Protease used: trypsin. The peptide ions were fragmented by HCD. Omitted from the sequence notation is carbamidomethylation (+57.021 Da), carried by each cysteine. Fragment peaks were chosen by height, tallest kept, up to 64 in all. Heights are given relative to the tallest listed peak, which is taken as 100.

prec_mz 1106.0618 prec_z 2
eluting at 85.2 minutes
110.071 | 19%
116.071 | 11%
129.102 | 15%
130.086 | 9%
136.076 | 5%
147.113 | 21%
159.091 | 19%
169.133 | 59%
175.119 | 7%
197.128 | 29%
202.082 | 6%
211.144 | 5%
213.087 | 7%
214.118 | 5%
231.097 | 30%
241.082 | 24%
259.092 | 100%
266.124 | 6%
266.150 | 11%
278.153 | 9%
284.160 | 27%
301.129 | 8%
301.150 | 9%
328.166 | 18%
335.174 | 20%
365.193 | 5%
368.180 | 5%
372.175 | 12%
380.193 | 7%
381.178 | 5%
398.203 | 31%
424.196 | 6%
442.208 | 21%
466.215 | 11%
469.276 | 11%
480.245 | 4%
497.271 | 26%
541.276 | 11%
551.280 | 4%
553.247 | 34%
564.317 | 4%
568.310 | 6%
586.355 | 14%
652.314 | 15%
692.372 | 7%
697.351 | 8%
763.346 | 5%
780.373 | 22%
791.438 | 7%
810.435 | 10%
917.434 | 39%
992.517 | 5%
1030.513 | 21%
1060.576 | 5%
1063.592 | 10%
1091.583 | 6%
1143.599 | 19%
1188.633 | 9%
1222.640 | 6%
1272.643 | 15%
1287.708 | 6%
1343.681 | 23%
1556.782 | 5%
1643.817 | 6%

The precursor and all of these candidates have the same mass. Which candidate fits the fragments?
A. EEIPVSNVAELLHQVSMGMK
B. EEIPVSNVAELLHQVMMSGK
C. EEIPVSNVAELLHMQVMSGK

A, peptide EEIPVSNVAELLHQVSMGMK. Ion matches (b and y): 16 for A, 13 for B and 11 for C.

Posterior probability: 99%
Annotation:
  259.092 b2
  169.133 int PV-CO
  917.434 y8
  553.247 y5
  398.203 int PVSN
  231.097 a2
  197.128 int PV
  284.160 int PVS
  497.271 int PVSNV
  241.082 b2-H2O
  1343.681 y12
  780.373 y7
  1030.513 y9
  147.113 y1
  335.174 y3
  1143.599 y10
  110.071 immonium H
  652.314 y6
  129.102 y1-H2O
  1272.643 y11
  372.175 b3
  466.215 y4
  266.150 int PVS-H2O
  301.150 int VSN
  278.153 y2
  130.086 y1-NH3
  568.310 int PVSNVA
  202.082 int SN
  1643.817 y15
  266.124 int HQ
  214.118 int NV
  365.193 int HQV
  1556.782 y14
  763.346 y7-NH3
  211.144 int IP